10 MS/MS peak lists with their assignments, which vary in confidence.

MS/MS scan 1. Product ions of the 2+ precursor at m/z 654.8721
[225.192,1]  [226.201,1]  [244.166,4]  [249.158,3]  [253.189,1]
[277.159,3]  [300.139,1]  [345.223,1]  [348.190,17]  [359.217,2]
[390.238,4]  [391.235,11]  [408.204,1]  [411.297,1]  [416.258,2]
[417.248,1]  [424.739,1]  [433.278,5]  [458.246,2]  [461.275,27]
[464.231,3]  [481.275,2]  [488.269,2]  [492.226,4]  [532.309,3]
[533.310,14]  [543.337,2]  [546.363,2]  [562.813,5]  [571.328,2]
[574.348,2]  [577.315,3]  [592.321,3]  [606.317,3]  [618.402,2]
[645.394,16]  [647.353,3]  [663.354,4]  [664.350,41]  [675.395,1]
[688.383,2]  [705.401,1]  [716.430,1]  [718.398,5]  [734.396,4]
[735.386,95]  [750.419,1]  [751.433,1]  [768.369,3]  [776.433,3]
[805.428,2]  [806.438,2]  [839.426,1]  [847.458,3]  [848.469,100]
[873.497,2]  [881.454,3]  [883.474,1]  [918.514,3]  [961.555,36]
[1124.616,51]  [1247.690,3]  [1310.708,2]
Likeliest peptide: no peptide assigned

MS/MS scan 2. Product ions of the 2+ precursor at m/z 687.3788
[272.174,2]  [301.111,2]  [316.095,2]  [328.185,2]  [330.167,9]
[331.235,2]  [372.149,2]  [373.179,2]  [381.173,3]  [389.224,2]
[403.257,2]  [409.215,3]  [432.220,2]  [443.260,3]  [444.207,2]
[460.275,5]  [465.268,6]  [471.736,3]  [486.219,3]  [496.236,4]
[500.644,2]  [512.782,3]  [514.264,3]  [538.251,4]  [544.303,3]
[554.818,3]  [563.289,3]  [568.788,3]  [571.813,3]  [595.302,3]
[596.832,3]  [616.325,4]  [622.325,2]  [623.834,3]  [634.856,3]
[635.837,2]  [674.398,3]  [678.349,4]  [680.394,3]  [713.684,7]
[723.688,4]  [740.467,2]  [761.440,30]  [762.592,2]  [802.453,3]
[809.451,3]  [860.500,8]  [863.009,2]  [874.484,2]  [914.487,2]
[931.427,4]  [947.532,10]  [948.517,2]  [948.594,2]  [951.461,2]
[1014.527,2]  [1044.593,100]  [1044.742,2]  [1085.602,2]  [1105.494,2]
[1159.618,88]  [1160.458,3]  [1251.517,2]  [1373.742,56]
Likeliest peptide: TIDPSVSK(hib)ELAK
Est. probability: 90%
Interpreted peaks:
330.167  b3
331.235  y3
409.215  b4-H2O
460.275  y4
465.268  y8-H2O 2+
496.236  b5-H2O
595.302  b6-H2O
674.398  y5
761.440  y6
860.500  y7
914.487  b8
947.532  y8
1044.593  y9
1159.618  y10
1373.742  prec

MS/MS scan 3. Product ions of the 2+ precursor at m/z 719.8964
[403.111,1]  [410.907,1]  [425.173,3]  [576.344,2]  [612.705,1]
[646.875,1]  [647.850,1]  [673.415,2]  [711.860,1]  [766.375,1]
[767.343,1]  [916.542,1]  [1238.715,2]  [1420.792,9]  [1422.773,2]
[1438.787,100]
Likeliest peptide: EASHVLEVK(hib)NVK
Est. probability: 25%
Other possibilities: EASHVLEVKNVK(hib) (10%)
Same sequence; the site is what is uncertain.
Interpreted peaks (top candidate):
576.344  y9 2+
766.375  b7
1238.715  y10
1438.787  prec

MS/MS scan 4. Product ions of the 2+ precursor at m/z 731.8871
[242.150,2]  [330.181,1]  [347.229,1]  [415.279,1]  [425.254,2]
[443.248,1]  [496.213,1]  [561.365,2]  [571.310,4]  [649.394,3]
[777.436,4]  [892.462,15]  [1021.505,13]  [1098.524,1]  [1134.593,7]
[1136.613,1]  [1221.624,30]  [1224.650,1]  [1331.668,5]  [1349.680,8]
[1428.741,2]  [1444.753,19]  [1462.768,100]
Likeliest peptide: IQSLEDESK(hib)SLK
Est. probability: 90%
Interpreted peaks:
242.150  b2
347.229  y3
561.365  y4
571.310  b5
777.436  y6
892.462  y7
1021.505  y8
1098.524  b9-H2O
1134.593  y9
1221.624  y10
1331.668  y11-H2O
1349.680  y11
1462.768  prec

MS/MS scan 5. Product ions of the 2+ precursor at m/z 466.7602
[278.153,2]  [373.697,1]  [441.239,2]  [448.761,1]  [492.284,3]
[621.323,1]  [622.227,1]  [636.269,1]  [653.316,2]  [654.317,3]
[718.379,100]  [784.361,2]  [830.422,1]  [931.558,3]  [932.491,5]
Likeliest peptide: TIPEK(hib)MK
Est. probability: 90%
Interpreted peaks:
278.153  y2
492.284  y3
621.323  y4
718.379  y5

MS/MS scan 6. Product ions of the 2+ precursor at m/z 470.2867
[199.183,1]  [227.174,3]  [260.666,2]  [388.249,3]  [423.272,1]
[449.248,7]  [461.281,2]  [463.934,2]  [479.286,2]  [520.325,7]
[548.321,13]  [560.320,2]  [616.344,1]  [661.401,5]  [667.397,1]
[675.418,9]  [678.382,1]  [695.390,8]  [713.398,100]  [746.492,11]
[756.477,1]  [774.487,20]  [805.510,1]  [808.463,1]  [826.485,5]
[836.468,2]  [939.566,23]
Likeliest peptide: LLPHK(hib)VF
Est. probability: 90%
Interpreted peaks:
199.183  a2
227.174  b2
449.248  internal PHK(hib)
479.286  y3
548.321  internal PHK(hib)V
616.344  y4
675.418  b5
713.398  y5
746.492  a6
756.477  b6-H2O
774.487  b6
826.485  y6
939.566  prec

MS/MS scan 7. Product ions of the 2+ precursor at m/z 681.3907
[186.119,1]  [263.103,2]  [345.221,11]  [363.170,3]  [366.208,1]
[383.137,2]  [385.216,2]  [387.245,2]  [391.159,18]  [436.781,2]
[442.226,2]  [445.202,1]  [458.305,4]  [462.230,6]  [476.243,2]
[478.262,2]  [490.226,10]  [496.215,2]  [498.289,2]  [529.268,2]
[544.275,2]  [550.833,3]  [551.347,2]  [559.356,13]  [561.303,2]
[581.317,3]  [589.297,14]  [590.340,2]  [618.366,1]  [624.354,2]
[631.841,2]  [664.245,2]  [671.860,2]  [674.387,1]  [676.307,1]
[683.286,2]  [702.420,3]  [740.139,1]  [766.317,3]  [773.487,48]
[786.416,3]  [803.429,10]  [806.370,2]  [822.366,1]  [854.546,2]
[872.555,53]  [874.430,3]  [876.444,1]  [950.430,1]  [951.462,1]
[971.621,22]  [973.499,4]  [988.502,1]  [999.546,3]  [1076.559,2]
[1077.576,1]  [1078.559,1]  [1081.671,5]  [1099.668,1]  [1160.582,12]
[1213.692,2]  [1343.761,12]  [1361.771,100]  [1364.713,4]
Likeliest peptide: FDQVVK(hib)TIGLR
Est. probability: 90%
Interpreted peaks:
263.103  b2
345.221  y3
363.170  a3
387.245  y6 2+
391.159  b3
436.781  y7 2+
442.226  internal DQVV
458.305  y4
462.230  a4
490.226  b4
559.356  y5
561.303  a5
589.297  b5
773.487  y6
786.416  b6-NH3
803.429  b6
854.546  y7-H2O
872.555  y7
971.621  y8
999.546  b8-H2O
1081.671  y9-H2O
1099.668  y9
1361.771  prec

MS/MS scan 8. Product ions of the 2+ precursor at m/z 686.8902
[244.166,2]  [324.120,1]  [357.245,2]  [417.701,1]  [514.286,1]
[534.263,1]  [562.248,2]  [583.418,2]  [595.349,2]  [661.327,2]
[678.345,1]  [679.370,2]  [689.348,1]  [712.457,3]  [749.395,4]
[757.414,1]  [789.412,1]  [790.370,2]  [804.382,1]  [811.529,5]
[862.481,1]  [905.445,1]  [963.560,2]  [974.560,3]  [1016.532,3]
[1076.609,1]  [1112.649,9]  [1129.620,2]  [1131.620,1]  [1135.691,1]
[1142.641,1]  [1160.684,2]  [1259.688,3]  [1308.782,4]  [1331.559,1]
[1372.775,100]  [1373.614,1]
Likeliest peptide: LM(ox)DK(cm)VELLLPK
Est. probability: 75%
Interpreted peaks:
244.166  y2
357.245  y3
534.263  a4
562.248  b4
583.418  y5
661.327  b5
712.457  y6
790.370  b6
811.529  y7
1016.532  b8
1112.649  y9
1129.620  b9
1259.688  y10
1372.775  prec

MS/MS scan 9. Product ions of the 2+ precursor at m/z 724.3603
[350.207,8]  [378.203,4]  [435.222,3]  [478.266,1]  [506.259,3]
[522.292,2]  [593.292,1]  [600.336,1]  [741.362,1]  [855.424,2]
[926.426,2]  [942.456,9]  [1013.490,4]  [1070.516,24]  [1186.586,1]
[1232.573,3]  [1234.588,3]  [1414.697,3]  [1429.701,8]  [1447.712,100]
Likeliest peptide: K(hib)YGASFGEFIDK
Est. probability: 90%
Interpreted peaks:
350.207  a2
378.203  b2
435.222  b3
478.266  a4
506.259  b4
522.292  y4
593.292  b5
855.424  y7
926.426  b8
942.456  y8
1013.490  y9
1070.516  y10
1186.586  b10
1447.712  prec

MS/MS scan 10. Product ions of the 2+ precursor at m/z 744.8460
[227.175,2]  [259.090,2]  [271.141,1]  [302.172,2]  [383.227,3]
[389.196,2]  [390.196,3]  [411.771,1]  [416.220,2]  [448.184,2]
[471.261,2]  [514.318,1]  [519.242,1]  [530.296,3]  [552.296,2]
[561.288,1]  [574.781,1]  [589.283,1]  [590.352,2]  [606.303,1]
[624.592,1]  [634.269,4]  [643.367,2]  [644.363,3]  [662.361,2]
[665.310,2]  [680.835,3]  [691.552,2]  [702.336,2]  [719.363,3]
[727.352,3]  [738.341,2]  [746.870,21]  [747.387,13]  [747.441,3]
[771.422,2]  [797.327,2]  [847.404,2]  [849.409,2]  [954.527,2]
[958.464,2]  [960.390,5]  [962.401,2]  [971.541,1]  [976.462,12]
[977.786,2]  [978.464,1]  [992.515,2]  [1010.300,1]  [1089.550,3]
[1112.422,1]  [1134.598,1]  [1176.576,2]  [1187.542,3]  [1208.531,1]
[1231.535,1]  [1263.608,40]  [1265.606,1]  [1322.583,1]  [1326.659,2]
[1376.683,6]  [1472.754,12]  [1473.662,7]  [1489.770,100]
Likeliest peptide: SK(hib)NLYYDEDQK
Est. probability: 40%
Interpreted peaks:
302.172  b2
390.196  y3
416.220  b3
519.242  y4
634.269  y5
797.327  y6
960.390  y7
1187.542  y9

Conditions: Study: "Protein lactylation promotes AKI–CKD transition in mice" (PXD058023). This one is from Mus musculus. Digest: trypsin. Mass spectrometer: timsTOF Pro. The software merged each recognised isotope cluster into one peak at charge 1.